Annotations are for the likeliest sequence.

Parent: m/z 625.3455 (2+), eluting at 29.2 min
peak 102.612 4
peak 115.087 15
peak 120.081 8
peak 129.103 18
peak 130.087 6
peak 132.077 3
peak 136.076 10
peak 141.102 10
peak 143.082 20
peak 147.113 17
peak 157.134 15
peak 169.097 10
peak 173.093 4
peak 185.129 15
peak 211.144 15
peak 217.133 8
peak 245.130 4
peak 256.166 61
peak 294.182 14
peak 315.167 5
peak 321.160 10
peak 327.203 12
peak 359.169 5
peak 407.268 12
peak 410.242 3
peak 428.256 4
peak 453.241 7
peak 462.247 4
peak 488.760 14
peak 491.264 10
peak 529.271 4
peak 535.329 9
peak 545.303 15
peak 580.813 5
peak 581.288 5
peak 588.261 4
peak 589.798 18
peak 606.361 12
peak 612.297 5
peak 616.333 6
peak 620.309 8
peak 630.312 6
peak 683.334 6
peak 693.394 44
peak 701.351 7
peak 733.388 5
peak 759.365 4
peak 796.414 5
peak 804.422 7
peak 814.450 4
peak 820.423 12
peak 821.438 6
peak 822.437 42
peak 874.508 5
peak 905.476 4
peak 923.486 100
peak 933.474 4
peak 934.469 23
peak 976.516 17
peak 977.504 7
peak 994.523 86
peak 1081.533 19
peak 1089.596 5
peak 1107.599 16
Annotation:
115.087,a2
120.081,F immonium
129.103,y1-18
130.087,y1-17
143.082,b2
147.113,y1
157.134,internal-AL-28
173.093,internal-AT
185.129,internal-AL
256.166,b3
294.182,y2
327.203,b4
407.268,y3
410.242,b5-18
428.256,b5
453.241,y8-18^2
462.247,y8^2
488.760,y9-18^2
535.329,y4
545.303,y10-18^2
606.361,y5
616.333,precursor-18^2
693.394,y6
804.422,y7-18
822.437,y7
905.476,y8-18
923.486,y8
976.516,y9-18
977.504,y9-17
994.523,y9
1089.596,y10-18
1107.599,y10
ID: AALATESAQLFK (0.99)
Chemical formula: C56H92N14O18
Error: +4.0 ppm
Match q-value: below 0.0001
Organism: Cellulophaga lytica
Order not fixed by the main ion series: none

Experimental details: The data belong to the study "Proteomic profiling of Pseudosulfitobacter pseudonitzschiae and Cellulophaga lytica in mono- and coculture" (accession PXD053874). Species in the dataset: Cellulophaga lytica and Pseudosulfitobacter pseudonitzschiae. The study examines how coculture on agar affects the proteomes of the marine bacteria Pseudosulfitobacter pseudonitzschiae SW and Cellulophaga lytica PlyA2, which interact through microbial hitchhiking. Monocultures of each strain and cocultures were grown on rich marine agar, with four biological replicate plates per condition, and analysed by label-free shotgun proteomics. Proteins were subjected to digestion with trypsin. How were the spectra acquired? On Orbitrap Exploris 480, using HCD.